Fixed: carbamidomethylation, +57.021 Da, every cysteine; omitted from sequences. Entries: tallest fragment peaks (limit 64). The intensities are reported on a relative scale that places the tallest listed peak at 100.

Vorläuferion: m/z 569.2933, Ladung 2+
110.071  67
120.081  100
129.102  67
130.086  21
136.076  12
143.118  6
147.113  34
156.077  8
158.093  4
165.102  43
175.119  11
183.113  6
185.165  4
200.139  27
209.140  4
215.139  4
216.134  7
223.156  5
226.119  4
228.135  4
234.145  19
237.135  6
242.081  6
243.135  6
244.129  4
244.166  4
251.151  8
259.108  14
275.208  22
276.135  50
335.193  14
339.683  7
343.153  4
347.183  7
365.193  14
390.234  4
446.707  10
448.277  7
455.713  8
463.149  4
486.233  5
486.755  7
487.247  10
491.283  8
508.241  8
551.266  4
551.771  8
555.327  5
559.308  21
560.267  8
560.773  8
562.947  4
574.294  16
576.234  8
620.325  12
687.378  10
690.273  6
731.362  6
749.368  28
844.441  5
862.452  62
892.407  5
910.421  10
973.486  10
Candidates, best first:
#1 FQIEETDKK (firm)
Elemental formula: C50H80N12O18
Theoretical neutral mass: 1136.5714 Da
Intensity explained: 52%
Cleavages seen: 7 of 8
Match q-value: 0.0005
Precursor neutral mass: 1136.572 Da
Order not fixed by the main ion series: F1-Q2
Matched peaks:
110.071  67 <?>
120.081  100 <imm. F>
129.102  67 <y1-H2O+>
130.086  21 <y1-NH3+>
136.076  12 <?>
143.118  6 <?>
147.113  34 <y1+>
156.077  8 <?>
158.093  4 <?>
165.102  43 <?>
175.119  11 <?>
183.113  6 <?>
185.165  4 <?>
200.139  27 <?>
209.140  4 <?>
215.139  4 <internal IE-CO>
216.134  7 <internal DK-CO>
223.156  5 <?>
226.119  4 <?>
228.135  4 <?>
234.145  19 <?>
237.135  6 <?>
242.081  6 <?>
243.135  6 <internal IE>
244.129  4 <internal DK>
244.166  4 <?>
251.151  8 <?>
259.108  14 <b2-NH3+>
275.208  22 <y2+>
276.135  50 <b2+>
335.193  14 <?>
339.683  7 <?>
343.153  4 <?>
347.183  7 <?>
365.193  14 <?>
390.234  4 <y3+>
446.707  10 <?>
448.277  7 <?>
455.713  8 <?>
463.149  4 <?>
486.233  5 <?>
486.755  7 <y8-H2O++>
487.247  10 <y8-NH3++>
491.283  8 <y4+>
508.241  8 <?>
551.266  4 <?>
551.771  8 <?>
555.327  5 <?>
559.308  21 <?>
560.267  8 <?>
560.773  8 <?>
562.947  4 <?>
574.294  16 <?>
576.234  8 <?>
620.325  12 <y5+>
687.378  10 <?>
690.273  6 <?>
731.362  6 <y6-H2O+>
749.368  28 <y6+>
844.441  5 <y7-H2O+>
862.452  62 <y7+>
892.407  5 <?>
910.421  10 <?>
973.486  10 <y8-NH3+>

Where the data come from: The proteins underwent trypsin digestion. Spectra were recorded on Orbitrap Exploris 480 using HCD fragmentation.